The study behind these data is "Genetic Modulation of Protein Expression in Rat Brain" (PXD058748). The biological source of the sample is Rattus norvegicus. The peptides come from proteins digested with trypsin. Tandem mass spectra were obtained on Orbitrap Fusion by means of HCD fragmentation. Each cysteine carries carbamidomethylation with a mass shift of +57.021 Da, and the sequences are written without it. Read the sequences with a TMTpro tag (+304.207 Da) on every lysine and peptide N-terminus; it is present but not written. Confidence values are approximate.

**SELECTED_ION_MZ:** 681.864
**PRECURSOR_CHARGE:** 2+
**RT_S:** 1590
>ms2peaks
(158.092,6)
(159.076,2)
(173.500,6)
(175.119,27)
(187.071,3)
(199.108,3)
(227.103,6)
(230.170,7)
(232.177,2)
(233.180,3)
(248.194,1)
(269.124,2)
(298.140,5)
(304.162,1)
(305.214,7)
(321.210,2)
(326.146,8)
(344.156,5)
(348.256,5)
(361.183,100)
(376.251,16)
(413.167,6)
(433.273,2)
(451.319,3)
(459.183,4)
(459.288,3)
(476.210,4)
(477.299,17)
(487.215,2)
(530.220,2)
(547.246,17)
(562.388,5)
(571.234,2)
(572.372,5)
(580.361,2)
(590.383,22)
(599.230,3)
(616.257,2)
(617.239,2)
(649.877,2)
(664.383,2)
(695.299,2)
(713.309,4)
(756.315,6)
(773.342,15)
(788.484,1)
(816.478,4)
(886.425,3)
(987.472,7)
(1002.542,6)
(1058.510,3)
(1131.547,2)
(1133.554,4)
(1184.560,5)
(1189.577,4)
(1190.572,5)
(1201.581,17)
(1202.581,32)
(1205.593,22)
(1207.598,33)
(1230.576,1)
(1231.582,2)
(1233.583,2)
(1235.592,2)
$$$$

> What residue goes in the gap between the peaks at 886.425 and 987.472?
Difference 101.047, in line with threonine (T) (residue mass 101.048).

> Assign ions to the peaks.
y1-NH3 at 158.092; internal AD-CO at 159.076; y1 at 175.119; internal AD at 187.071; internal PE-CO at 199.108; internal PE at 227.103; internal PEA at 298.140; y2 at 304.162; whole tag at 305.214; y3-NH3 at 344.156; a1 at 348.256; y3 at 361.183; b1 at 376.251; internal PEAD at 413.167; y4-NH3 at 459.183; b2-H2O at 459.288; y4 at 476.210; b2 at 477.299; y5-NH3 at 530.220; y5 at 547.246; a3 at 562.388; b3-H2O at 572.372; b3 at 590.383; internal PEADGE at 599.230; y7-NH3 at 756.315; y7 at 773.342; a5 at 788.484; b5 at 816.478; y8 at 886.425; y9 at 987.472; b7 at 1002.542

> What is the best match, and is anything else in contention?
ATLPEADGER
Reliability: confident, 99%
Other candidates: none in contention

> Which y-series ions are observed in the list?
y1, y2, y3, y4, y5, y7, y8 and y9.

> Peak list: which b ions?
b1, b2, b3, b5 and b7.